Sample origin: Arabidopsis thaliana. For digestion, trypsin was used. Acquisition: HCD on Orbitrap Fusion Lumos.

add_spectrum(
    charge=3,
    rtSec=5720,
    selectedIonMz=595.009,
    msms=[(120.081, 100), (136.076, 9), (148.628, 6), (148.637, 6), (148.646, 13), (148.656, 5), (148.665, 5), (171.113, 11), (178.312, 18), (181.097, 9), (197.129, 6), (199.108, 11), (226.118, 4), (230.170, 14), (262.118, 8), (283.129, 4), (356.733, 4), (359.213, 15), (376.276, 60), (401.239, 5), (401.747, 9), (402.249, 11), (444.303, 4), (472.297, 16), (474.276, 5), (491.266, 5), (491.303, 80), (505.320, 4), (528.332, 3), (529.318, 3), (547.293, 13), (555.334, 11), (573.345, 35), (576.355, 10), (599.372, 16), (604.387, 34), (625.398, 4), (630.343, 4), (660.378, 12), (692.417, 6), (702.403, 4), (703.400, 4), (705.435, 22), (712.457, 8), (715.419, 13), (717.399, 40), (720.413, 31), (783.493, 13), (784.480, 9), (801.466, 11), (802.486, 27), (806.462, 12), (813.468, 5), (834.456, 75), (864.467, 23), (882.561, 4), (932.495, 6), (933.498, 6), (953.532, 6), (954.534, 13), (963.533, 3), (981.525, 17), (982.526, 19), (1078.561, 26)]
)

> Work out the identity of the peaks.
376.276 y1 | 491.303 y2 | 604.387 y3 | 705.435 y4 | 802.486 y5 | 401.747 y5++ | 359.213 b1 | 472.297 b2 | 573.345 b3 | 720.413 b4 | 834.456 b5 | 981.525 b6 | 474.276 y2-NH3 | 784.480 y5-H2O | 555.334 b3-H2O | 702.403 b4-H2O | 444.303 a2 | 692.417 a4 | 806.462 a5 | 953.532 a6 | 171.113 internal PT-CO | 181.097 internal PT-H2O | 199.108 internal PT | 262.118 internal FN | 120.081 Imm-F | 230.170 tag ion | 982.526 b6 isotope

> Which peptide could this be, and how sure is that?
[TMT6plex]-EITFNFPTIDK[TMT6plex] (99%)

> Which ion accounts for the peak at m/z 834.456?
The ion observed at m/z 834.456 is b5. It represents the first 5 residues (EITFN), charge 1+.

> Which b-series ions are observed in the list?
b1, b2, b3, b4, b5 and b6.

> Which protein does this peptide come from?
Ribulose bisphosphate carboxylase large chain (rbcL, O03042), residues 464 to 474.

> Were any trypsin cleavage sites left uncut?
No missed cleavages.